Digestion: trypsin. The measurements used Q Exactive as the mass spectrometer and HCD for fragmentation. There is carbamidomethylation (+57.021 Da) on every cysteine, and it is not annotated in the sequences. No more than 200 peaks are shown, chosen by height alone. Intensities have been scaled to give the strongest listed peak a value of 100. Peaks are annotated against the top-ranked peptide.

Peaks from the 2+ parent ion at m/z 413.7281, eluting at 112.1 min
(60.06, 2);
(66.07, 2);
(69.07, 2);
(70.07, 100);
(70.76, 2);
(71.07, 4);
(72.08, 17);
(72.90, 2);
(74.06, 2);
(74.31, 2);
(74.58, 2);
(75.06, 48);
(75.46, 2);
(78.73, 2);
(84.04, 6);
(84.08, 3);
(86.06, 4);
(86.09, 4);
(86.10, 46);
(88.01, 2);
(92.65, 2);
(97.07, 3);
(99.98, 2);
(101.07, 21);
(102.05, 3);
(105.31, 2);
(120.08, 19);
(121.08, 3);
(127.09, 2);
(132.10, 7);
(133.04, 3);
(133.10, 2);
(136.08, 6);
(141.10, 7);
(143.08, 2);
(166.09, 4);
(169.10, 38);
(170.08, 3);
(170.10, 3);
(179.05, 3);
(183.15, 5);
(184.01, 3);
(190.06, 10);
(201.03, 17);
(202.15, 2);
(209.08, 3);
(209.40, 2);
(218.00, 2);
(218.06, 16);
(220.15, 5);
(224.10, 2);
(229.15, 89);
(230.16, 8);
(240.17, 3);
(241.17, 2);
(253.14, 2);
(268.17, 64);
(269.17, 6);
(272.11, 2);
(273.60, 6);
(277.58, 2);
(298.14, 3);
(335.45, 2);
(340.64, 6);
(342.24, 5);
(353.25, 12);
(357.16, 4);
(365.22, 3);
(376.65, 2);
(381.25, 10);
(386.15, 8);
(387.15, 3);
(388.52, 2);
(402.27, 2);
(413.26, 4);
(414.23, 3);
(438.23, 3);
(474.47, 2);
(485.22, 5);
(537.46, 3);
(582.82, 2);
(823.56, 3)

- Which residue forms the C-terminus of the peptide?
  L/I, leucine or isoleucine.

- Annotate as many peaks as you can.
  * 132.10 = y1
* 229.15 = y2
* 342.24 = y3
* 218.06 = b2
* 386.15 = b4
* 485.22 = b5
* 190.06 = a2
* 141.10 = internal PA-CO
* 169.10 = internal PA
* 268.17 = internal PAV
* 381.25 = internal PAVL
* 70.07 = P immonium
* 72.08 = V immonium
* 86.10 = L/I immonium
* 133.04 = C(cam) immonium
* 71.07 = P immonium 13C
* 170.10 = internal PA 13C
* 230.16 = y2 13C
* 269.17 = internal PAV 13C
* 387.15 = b4 13C

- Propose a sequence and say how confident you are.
  #1 GCPAVLPI [strong, 95%]

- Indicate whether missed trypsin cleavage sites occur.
  No, none.

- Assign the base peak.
  At m/z 70.07 the ion is P immonium, which denotes the immonium ion of proline.

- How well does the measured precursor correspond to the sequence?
  The m/z should be 413.7282 in theory, so the error is -0.3 ppm.